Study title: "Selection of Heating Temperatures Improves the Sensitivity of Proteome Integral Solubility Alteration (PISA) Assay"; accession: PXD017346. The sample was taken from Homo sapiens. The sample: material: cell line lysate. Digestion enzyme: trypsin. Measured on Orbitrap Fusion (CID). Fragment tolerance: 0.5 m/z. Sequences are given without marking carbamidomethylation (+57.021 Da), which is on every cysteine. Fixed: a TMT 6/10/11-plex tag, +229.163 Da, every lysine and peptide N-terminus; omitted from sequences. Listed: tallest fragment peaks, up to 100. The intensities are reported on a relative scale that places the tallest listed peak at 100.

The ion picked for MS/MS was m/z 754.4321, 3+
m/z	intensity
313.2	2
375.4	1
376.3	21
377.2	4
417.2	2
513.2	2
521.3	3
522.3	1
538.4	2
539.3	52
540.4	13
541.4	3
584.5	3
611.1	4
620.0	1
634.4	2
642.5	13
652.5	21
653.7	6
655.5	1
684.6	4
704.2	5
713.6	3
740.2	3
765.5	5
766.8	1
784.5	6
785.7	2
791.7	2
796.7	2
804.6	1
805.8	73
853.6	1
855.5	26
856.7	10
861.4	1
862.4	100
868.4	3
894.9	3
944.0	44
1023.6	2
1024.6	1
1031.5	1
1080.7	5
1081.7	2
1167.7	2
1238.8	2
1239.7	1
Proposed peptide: ILQAEAPGASAEEIIYK, firm, 99%
Modifications: only the fixed ones | Chemical formula: C97[13C]8H171N21[15N]2O31 | Precursor error: +1.1 ppm | Intensity explained: 77% | Backbone bonds with an ion: 12 of 16 | Neutral mass: 2260.274 Da | Stretches of unproven order: I1-Q3, P7-A9
Peak labels:
376.3  y1
377.2  y1 M+1
521.3  y2-H2O
522.3  y2-H2O M+1
539.3  y2
540.4  y2 M+1
584.5  b3
634.4  y3-H2O
652.5  y3
655.5  b4
684.6  b12++
765.5  y4
784.5  b5
805.8  b14++
855.5  b6
856.7  b6 M+1
862.4  b15++
1023.6  y6
1024.6  y6 M+1
1080.7  b9
1081.7  b9 M+1
1167.7  b10
1238.8  b11
1239.7  b11 M+1